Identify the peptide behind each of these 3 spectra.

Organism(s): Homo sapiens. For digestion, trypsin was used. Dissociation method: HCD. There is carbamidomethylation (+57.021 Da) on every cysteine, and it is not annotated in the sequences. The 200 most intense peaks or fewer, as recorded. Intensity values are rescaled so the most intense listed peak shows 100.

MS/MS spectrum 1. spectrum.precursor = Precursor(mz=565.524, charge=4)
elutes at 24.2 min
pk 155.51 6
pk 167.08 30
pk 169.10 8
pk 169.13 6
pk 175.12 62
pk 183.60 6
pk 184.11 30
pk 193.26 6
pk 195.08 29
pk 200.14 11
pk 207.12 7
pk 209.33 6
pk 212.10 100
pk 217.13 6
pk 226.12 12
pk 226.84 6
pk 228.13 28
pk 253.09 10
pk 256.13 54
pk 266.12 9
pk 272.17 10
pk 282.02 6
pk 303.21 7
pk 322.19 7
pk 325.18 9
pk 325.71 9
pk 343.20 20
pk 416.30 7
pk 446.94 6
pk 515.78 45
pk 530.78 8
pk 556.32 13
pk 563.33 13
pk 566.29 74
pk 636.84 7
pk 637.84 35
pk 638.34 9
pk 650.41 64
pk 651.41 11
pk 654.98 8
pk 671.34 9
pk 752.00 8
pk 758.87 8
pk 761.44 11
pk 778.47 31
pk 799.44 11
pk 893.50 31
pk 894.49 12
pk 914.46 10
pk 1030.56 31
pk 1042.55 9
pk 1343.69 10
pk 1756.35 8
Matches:
  [+42.0106]-TQPNLDNCPFHDQPHLKR, fairly confident
Matched intensity: 39%
Backbone bonds with an ion: 8 of 17
Source protein: Cystatin-C (CST3, P01034)
Protein positions: 102-119
Protein's organism: Homo sapiens
Residues whose order the peaks leave open: T1-C8, P9-F10, P14-H15
Labelled peaks: 175.12 = y1+ | 303.21 = y2+ | 416.30 = y3+ | 650.41 = y5+ | 325.71 = y5++ | 778.47 = y6+ | 893.50 = y7+ | 1030.56 = y8+ | 515.78 = y8++ | 637.84 = y10++ | 200.14 = y3-NH3++ | 761.44 = y6-NH3+ | 325.18 = PNL internal | 638.34 = y10++ 13C | 651.41 = y5+ 13C | 894.49 = y7+ 13C

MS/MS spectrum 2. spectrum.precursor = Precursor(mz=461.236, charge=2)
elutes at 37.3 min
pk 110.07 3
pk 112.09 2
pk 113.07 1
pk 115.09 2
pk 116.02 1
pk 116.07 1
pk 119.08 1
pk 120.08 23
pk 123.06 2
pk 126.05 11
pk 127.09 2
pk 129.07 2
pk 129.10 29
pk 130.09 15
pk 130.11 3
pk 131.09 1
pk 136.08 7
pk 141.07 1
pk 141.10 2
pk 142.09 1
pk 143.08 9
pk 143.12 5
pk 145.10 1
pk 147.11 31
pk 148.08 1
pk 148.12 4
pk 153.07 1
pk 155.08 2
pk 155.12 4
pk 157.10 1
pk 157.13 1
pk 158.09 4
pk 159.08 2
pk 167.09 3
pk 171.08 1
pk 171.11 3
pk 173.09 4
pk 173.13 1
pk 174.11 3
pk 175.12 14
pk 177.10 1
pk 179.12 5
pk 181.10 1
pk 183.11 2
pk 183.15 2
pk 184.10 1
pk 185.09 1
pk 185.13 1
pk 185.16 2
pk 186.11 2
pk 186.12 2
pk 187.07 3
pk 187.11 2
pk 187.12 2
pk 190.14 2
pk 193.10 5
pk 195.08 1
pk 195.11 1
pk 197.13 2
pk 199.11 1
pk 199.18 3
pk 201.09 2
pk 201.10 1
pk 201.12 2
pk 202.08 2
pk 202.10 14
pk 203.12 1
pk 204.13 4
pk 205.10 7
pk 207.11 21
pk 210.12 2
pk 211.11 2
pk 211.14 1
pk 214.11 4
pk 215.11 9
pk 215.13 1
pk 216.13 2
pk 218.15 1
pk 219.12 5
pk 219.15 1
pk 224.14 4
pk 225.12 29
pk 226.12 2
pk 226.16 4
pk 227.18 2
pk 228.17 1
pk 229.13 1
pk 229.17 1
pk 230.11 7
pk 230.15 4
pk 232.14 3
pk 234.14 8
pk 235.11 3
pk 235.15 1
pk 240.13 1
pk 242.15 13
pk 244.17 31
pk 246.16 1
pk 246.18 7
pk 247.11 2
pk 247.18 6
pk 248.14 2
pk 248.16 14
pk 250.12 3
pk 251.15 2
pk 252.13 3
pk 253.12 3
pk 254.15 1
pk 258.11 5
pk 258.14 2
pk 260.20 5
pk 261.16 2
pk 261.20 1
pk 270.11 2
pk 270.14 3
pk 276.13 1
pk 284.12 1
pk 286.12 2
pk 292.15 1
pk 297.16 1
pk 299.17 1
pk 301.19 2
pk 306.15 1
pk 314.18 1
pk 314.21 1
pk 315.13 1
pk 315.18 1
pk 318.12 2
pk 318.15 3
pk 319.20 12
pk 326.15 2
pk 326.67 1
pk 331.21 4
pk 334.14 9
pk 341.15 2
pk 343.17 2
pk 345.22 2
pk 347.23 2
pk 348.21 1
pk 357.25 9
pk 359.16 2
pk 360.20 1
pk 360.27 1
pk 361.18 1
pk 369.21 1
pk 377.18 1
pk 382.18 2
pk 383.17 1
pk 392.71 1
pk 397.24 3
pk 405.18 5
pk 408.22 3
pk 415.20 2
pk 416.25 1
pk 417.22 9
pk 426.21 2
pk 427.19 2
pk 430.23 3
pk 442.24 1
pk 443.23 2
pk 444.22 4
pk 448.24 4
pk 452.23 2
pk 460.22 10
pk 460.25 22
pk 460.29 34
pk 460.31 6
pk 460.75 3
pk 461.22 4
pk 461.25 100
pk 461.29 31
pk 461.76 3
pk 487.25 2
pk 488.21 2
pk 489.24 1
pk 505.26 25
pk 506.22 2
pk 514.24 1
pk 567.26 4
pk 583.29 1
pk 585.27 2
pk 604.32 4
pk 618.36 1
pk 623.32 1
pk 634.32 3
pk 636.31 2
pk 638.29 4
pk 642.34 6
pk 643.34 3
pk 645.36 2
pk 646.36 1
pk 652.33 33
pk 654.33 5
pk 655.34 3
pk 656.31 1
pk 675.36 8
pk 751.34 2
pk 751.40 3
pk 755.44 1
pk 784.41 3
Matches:
  [+42.0106]-QVFGEATK, confident
Matched intensity: 28%
Backbone bonds with an ion: 7 of 7
Source protein: Cathepsin D (CTSD, P07339)
Protein positions: 177-184
Protein's organism: Homo sapiens
Residues whose order the peaks leave open: none
Labelled peaks: 147.11 = y1+ | 248.16 = y2+ | 319.20 = y3+ | 448.24 = y4+ | 505.26 = y5+ | 652.33 = y6+ | 326.67 = y6++ | 751.40 = y7+ | 171.08 = b1+ | 270.14 = b2+ | 129.10 = y1-H2O+ | 130.09 = y1-NH3+ | 230.15 = y2-H2O+ | 301.19 = y3-H2O+ | 430.23 = y4-H2O+ | 487.25 = y5-H2O+ | 634.32 = y6-H2O+ | 252.13 = b2-H2O+ | 253.12 = b2-NH3+ | 585.27 = b5-H2O+ | 656.31 = b6-H2O+ | 143.08 = a1+ | 242.15 = a2+ | 452.23 = p-H2O++ | 258.11 = GEA internal | 334.14 = FGE internal | 359.16 = GEAT internal | 405.18 = FGEA internal | 120.08 = imm. F | 130.11 = y1-H2O+ 13C | 131.09 = y1-NH3+ 13C | 148.12 = y1+ 13C

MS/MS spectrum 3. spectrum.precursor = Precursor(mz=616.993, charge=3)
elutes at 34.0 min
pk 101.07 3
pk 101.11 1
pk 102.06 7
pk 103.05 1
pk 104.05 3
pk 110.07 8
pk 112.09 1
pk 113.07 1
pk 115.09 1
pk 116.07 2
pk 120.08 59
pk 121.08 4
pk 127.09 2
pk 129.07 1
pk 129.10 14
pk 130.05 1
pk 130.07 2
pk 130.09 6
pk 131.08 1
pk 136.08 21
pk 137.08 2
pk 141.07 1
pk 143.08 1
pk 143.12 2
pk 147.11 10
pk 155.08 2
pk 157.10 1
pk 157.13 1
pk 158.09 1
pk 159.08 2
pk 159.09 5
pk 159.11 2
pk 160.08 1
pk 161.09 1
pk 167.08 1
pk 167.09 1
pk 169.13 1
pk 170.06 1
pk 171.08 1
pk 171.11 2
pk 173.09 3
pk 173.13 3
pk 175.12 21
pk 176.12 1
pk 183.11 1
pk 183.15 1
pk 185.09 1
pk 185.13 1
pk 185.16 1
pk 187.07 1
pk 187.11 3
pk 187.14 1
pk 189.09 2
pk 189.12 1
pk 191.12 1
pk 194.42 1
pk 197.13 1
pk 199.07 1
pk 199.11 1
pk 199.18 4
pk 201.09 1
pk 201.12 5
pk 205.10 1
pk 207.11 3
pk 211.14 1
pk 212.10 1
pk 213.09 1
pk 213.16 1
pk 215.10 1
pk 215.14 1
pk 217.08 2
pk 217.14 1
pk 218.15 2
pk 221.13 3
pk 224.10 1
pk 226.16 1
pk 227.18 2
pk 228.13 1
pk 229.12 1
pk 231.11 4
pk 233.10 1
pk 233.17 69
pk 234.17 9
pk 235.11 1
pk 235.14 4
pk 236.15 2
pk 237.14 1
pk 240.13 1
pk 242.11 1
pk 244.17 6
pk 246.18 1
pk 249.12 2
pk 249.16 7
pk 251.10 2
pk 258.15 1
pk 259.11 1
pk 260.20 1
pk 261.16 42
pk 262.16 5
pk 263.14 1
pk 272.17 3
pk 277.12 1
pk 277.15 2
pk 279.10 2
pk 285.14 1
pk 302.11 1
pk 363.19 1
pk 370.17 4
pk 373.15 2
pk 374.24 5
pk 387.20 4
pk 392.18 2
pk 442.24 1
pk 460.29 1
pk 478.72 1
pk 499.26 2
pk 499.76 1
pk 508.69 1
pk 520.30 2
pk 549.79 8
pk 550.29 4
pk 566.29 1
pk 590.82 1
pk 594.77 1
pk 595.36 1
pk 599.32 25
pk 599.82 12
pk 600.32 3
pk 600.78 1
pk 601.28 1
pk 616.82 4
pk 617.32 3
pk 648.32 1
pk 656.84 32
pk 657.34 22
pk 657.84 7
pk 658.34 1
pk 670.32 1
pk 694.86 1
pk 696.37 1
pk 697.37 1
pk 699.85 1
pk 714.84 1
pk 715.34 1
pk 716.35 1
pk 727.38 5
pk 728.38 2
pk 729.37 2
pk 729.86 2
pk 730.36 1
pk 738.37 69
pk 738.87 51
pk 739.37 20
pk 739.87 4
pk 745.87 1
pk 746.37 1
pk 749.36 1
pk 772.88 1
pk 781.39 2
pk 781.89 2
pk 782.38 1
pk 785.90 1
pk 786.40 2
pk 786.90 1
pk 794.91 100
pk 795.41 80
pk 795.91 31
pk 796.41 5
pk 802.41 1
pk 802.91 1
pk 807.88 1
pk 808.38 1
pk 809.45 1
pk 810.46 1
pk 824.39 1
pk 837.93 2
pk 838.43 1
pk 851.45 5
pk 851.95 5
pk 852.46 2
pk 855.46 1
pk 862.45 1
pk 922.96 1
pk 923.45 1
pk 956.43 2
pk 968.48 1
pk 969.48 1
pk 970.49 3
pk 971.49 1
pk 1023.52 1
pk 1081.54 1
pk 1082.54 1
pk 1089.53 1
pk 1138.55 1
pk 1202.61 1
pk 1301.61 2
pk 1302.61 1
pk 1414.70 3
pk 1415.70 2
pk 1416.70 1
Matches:
  LM[+15.9949]IYDVSKRPSGVPDR, fairly confident
Matched intensity: 7%
Backbone bonds with an ion: 4 of 15
Source protein: Immunoglobulin lambda variable 2-11 (IGLV2-11, P01706)
Protein positions: 67-82
Protein's organism: Homo sapiens
Residues whose order the peaks leave open: L1-K8, P10-V13, P14-D15
Labelled peaks: 175.12 = y1+ | 387.20 = y3+ | 727.38 = y7+ | 442.24 = y8++ | 837.93 = b15++ | 158.09 = y1-NH3+ | 370.17 = y3-NH3+ | 590.82 = y11-NH3++ | 197.13 = b2-CH4SO+ | 101.11 = imm. K | 104.05 = imm. M | 112.09 = imm. R-NH3 | 136.08 = imm. Y | 137.08 = imm. Y 13C | 176.12 = y1+ 13C | 728.38 = y7+ 13C | 838.43 = b15++ 13C